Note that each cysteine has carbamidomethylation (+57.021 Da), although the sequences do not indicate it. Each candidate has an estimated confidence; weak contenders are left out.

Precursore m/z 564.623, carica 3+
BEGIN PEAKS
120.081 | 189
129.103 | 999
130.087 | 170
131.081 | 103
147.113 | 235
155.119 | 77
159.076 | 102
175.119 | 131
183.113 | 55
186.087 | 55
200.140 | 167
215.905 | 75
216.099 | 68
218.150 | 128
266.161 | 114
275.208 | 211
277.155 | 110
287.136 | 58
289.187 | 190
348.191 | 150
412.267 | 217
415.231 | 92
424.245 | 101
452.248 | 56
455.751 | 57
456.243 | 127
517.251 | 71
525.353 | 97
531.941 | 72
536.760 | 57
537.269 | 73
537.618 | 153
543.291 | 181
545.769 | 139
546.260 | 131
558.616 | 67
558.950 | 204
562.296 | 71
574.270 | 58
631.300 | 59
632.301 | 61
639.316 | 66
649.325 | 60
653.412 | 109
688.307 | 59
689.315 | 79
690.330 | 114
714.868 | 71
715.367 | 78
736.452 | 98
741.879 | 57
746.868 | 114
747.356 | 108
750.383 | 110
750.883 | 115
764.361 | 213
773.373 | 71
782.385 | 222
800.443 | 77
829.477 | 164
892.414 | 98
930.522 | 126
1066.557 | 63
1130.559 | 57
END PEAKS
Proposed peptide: KANTFSDQM(ox)QLHKK, 99%
Formula: C72H118N22O23S
Share of listed intensity explained: 61%
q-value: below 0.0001
Protein match: Small ribosomal subunit protein uS14c (rps14, D1J7A5)
Species: Ectocarpus siliculosus
Precursor neutral mass: 1690.847 Da
Peak labels: y1-H2O = 129.103; y1 = 147.113; y13^2 = 782.385; y3 = 412.267; b7 = 764.361; y2 = 275.208; p-NH3^3 = 558.950; F immonium = 120.081; p-CH4SO^3 = 543.291; y1-NH3 = 130.087; b2 = 200.140; y7-NH3^2 = 456.243; y13-CH4SO^2 M+1 = 750.883; y12^2 = 746.868; y13-CH4SO^2 = 750.383; y5 = 653.412; y6-CH4SO = 736.452; b8 = 892.414; y4 = 525.353; b4 = 415.231; y12-CH4SO^2 M+1 = 715.367; y6 = 800.443; b5 = 562.296; b13^2 = 773.373; y12-CH4SO^2 = 714.868; p-H2O^3 = 558.616; y10^2 = 639.316; b6-NH3 = 632.301; b6 = 649.325; internal-ANT = 287.136; y9 = 1130.559; b2-NH3 = 183.113

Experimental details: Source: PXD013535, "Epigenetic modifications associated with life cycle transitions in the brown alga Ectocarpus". Sample origin: Ectocarpus siliculosus. Experimental condition: strain: Ec32; material: histones from isolated nuclei; extract: acid-extracted histones, SDS-PAGE gel band, protease digest. The digest was prepared with trypsin. Acquisition: HCD on Q Exactive HF-X.